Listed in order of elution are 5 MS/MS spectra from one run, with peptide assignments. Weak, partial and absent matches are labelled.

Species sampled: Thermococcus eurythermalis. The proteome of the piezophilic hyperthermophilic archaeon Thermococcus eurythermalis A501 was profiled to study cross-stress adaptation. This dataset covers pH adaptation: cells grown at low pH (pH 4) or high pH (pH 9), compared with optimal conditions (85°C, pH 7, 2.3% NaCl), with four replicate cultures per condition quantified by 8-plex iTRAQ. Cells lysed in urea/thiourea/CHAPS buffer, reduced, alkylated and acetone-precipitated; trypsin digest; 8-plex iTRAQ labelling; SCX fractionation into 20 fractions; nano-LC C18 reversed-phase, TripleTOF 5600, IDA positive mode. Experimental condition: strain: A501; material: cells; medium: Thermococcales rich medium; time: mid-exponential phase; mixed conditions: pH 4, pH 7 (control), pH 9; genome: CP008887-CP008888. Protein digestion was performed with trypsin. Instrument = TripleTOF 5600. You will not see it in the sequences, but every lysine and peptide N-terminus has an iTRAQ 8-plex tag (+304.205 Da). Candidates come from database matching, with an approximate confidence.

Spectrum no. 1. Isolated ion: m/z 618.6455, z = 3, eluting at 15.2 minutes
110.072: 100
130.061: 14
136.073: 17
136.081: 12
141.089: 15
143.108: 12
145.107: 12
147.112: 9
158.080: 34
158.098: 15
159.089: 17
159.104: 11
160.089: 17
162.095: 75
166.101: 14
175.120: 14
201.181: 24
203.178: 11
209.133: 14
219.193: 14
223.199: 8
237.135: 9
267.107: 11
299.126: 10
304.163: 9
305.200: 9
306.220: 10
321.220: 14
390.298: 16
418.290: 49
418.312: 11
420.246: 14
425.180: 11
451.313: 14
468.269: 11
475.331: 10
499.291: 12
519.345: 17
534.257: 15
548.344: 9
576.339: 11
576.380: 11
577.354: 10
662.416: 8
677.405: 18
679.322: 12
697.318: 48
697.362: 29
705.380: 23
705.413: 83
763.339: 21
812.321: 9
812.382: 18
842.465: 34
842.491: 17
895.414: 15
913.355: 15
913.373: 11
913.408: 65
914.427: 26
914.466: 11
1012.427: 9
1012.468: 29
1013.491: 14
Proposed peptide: LTGEHVTDYSNASR
Confidence in the match: 98%
Mods: only the fixed ones | Theoretical neutral mass: 1852.9222 Da | Bond coverage: 10 of 13
Assignments: 110.072 = Imm-H, 158.098 = y1-NH3, 175.120 = y1, 237.135 = internal-HV, 267.107 = internal-EH, 390.298 = a1, 418.290 = b1, 425.180 = internal-TGEH, 519.345 = b2, 534.257 = y5, 576.380 = b3, 677.405 = a4, 679.322 = y6-H2O, 697.318 = y6, 705.413 = b4, 812.382 = y7, 842.465 = b5, 895.414 = y8-H2O, 913.408 = y8, 914.427 = y8 M+1, 1012.468 = y9

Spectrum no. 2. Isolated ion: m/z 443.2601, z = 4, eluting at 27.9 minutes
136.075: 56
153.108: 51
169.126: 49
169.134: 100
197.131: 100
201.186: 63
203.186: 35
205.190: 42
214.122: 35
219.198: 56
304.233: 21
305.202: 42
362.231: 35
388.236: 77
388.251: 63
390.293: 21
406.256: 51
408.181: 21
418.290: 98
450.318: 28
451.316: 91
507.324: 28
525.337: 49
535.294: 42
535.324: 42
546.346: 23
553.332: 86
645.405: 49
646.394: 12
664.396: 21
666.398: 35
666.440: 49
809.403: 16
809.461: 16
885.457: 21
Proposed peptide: no reliable match

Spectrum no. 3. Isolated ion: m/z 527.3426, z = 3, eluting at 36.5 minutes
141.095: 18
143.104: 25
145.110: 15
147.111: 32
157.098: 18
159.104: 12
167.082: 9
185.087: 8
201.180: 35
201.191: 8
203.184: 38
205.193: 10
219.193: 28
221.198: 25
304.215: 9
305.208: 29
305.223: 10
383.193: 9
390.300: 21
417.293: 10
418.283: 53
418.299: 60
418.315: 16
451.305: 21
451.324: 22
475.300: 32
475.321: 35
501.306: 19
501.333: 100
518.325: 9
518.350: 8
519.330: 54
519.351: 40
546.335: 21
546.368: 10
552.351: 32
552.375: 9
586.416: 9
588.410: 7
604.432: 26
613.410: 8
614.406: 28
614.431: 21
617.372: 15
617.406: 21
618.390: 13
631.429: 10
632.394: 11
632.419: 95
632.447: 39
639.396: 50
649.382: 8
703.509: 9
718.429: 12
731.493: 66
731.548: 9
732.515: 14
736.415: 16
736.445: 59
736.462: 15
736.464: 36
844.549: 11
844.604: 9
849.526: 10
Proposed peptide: ITLVIPSTK
Confidence in the match: 95%
Mods: only the fixed ones | Theoretical neutral mass: 1579.0170 Da | Bond coverage: 8 of 8
Assignments: 305.208 = cleaved tag, 390.300 = a1, 418.299 = b1, 451.324 = y1, 501.333 = b2-H2O, 519.351 = b2, 552.375 = y2, 604.432 = a3, 614.406 = b3-H2O, 632.419 = b3, 639.396 = y3, 703.509 = a4, 718.429 = y4-H2O, 731.493 = b4, 736.445 = y4, 844.604 = b5, 849.526 = y5

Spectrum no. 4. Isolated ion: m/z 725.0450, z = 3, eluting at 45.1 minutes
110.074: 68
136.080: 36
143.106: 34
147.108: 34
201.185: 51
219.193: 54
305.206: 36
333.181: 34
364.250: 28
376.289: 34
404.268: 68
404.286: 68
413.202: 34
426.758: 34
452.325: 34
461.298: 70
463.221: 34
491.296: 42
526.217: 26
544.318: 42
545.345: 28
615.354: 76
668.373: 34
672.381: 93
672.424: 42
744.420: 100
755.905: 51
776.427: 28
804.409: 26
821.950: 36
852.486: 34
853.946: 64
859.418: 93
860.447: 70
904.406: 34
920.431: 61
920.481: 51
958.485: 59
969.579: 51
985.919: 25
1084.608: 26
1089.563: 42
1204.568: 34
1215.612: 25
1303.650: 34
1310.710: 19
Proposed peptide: VGPNPTVDMVDEAAQLGR
Confidence in the match: 99%
Mods: only the fixed ones | Theoretical neutral mass: 2172.1152 Da | Bond coverage: 11 of 17
Assignments: 376.289 = a1, 404.286 = b1, 413.202 = internal-PTVD, 461.298 = b2, 544.318 = y5, 615.354 = y6, 672.381 = b4, 744.420 = y7, 852.486 = b6-H2O, 859.418 = y8, 958.485 = y9, 969.579 = b7, 1084.608 = b8, 1089.563 = y10, 1204.568 = y11, 1215.612 = b9, 1303.650 = y12

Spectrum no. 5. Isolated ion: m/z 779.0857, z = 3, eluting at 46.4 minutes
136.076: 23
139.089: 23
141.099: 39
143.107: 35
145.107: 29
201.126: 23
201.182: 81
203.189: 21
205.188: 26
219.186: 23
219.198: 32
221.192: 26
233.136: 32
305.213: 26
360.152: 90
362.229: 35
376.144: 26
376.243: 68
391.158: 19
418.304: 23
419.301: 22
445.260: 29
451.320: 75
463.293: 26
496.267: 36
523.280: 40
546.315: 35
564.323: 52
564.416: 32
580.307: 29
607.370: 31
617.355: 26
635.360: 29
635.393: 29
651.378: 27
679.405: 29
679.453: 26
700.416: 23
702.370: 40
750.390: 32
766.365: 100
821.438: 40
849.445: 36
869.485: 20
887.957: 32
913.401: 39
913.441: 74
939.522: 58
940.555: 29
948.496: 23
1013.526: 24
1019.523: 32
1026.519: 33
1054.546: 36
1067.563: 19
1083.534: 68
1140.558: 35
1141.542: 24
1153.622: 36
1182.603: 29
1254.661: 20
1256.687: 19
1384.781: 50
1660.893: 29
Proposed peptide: AM(ox)GADFVAVVDPYDIK
Confidence in the match: 99%
Mods: oxidation on M2 | Theoretical neutral mass: 2334.2391 Da | Bond coverage: 12 of 15
Assignments: 136.076 = Imm-Y, 305.213 = cleaved tag, 376.144 = internal-DPY, 376.243 = b1, 391.158 = internal-GADF, 451.320 = y1, 523.280 = b2, 564.416 = y2, 580.307 = b3, 679.453 = y3, 702.370 = b5-CH4SO, 766.365 = b5, 849.445 = b6-CH4SO, 869.485 = y13-H2O²⁺, 913.441 = b6, 939.522 = y5, 948.496 = b7-CH4SO, 1054.546 = y6, 1083.534 = b8, 1153.622 = y7, 1182.603 = b9